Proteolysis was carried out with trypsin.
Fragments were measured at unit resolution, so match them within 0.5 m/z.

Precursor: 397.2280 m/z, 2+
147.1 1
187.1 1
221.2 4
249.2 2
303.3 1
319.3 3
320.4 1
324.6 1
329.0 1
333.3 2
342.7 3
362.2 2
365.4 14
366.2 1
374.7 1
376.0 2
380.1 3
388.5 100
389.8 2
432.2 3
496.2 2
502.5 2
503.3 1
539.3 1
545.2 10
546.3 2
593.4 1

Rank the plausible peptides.
  M[Oxidation]TIIATK - 99%

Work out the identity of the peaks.
221.2 → a2+
319.3 → y3+
388.5 → precursor-H2O++
432.2 → y4+
545.2 → y5+
546.3 → b5+